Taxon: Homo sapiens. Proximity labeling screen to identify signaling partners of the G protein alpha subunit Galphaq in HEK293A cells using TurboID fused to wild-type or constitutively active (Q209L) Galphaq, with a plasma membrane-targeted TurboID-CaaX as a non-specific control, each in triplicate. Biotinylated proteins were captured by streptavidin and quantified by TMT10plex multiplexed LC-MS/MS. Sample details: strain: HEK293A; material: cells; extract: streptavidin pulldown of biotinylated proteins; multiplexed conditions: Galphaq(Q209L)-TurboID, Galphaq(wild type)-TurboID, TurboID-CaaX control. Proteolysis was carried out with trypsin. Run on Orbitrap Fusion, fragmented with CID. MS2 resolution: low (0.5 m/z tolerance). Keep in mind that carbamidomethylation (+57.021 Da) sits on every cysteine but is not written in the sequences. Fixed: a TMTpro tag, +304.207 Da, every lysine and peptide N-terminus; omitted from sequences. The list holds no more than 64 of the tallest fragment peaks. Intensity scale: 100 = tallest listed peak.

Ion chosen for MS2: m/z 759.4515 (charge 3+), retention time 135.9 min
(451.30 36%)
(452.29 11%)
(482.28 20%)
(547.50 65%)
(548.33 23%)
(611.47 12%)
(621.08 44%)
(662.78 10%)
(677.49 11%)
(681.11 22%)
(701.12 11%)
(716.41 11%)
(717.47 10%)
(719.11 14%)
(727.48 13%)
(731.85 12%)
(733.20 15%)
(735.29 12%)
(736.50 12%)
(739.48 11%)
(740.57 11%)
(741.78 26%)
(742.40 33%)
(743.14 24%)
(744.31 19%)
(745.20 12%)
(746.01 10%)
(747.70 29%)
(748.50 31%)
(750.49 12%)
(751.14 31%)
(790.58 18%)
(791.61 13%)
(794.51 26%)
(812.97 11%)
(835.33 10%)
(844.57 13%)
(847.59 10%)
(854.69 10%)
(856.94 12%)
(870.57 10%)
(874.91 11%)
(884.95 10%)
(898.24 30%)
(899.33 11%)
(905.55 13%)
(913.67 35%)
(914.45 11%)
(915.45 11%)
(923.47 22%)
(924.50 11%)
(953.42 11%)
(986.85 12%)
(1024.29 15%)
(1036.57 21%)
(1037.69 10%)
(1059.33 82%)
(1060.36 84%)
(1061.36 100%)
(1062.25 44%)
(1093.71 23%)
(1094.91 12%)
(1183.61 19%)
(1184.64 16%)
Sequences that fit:
  STWDEIFPLKK [good]
Molecular formula: C89[13C]21H173N17[15N]6O27; Monoisotopic mass: 2275.3398 Da; Precursor mass error: -3.1 ppm; Share of listed intensity explained: 28%; Backbone bonds with an ion: 5 of 10; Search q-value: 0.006; From protein: Pre-mRNA cleavage complex 2 protein Pcf11 (PCF11, O94913); Location: 120-130; Protein's organism: Homo sapiens; Precursor neutral mass: 2275.333 Da; Order not shown by the fragments: S1-D4, P8-K10
Peak annotations:
- 451.30: y1
- 452.29: y1 M+1
- 547.50: y4++
- 621.08: y5++
- 677.49: y6++
- 742.40: y7++
- 794.51: b4
- 913.67: b10++
- 923.47: b5
- 924.50: b5 M+1
- 1036.57: b6
- 1037.69: b6 M+1
- 1093.71: y4
- 1183.61: b7
- 1184.64: b7 M+1